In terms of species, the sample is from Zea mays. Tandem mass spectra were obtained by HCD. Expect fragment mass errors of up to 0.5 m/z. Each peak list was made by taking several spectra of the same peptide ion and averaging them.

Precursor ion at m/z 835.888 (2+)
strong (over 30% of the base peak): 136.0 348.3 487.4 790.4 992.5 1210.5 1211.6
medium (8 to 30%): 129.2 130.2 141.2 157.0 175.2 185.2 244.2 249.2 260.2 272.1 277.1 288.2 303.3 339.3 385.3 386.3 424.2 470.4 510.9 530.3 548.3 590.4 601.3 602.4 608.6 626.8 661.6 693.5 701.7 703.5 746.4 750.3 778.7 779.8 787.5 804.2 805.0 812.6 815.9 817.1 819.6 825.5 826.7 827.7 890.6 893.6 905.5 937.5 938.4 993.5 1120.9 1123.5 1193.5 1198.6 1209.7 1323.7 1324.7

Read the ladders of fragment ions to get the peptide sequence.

For precursor m/z 835.888 and charge 2+: neutral mass 1669.761 Da.

y series, C-terminal residue first, counted from water plus a proton (19.018):
y1 175.2: +156.2 = R
y2 272.1: +96.9 = P
y3 386.3: +114.2 = N
y4 487.4: +101.1 = T
y5 602.4: +115.0 = D
y6 703.5: +101.1 = T
y7 790.4: +86.9 = S
y8 905.5: +115.1 = D
y9 992.5: +87.0 = S
y10 1123.5: +131.0 = M
y11 1210.5: +87.0 = S
y12 1323.7: +113.2 = L/I
Interval from the last y ion to the full peptide (MH+): 347.1 = a gap of unknown composition

b ladder as read from the N-terminus, with a proton (1.007) as the base:
b2 185.2: +184.2 = a gap that may be A + L/I, or P + S (this step gives no order)
b3 348.3: +163.1 = Y
b5 548.3: +200.0 = a gap that may be A + E, or C + P, or L/I + S, or T + V (this step gives no order)

That gives (184.2 Da)YLSMSDSTDTNPR; these steps do not settle the rest. L is written for L/I.

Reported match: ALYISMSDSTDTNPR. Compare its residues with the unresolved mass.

The gap of 184.2 is AL, calculated 184.121.
Total: 1669.762 Da calculated, 1669.761 Da from the precursor.

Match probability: 0.99
Peak assignments:
175.2: y1
272.1: y2
386.3: y3
487.4: y4
602.4: y5
703.5: y6
790.4: y7
905.5: y8
992.5: y9
1123.5: y10
1210.5: y11
1323.7: y12
185.2: b2
348.3: b3
548.3: b5
1193.5: y11-NH3
530.3: b5-H2O
136.0: imm. Y
993.5: y9 isotope
1211.6: y11 isotope
1324.7: y12 isotope